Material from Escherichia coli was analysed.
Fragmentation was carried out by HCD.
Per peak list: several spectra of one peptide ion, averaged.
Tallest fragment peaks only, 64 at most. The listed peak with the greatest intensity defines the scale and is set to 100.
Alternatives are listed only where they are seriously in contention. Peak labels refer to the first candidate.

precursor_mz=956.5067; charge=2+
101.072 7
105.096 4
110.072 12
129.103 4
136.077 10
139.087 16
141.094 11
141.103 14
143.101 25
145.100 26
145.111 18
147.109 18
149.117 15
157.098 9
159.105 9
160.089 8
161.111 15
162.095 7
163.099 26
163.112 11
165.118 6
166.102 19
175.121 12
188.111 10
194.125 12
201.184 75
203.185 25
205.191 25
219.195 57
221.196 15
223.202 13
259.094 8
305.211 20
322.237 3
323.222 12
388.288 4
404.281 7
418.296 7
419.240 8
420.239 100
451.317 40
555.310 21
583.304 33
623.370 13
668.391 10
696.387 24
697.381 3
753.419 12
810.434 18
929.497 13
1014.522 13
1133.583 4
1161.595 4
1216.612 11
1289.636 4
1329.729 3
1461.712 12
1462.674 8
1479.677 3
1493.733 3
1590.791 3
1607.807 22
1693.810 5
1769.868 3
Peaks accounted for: y1 +K(+304.21) at 451.317, y3 +GD at 623.370, y9 at 1216.612, y10 +L at 1329.729, b1 +(+304.21)-D at 420.239, b2 +Y at 583.304, b3 +L at 696.387, b4 +G at 753.419, b5 +G at 810.434, b7 +FG at 1014.522, b8 +F at 1161.595, b9 +Q at 1289.636, b11 +GD at 1461.712, a2 at 555.310, a3 at 668.391, a8 at 1133.583, imm(Q) at 101.072, imm(Y) at 136.077, whole tag at 305.211, b3 isotope at 697.381
Shortlist:
* (+304.21)-DYLGGFGFQGDK(+304.21): 0.99
Mods: an iTRAQ 8-plex tag on the N-terminus and an iTRAQ 8-plex tag on K12; Formula: C74[13C]14H130N20[15N]2O25; Bonds covered: 9 of 11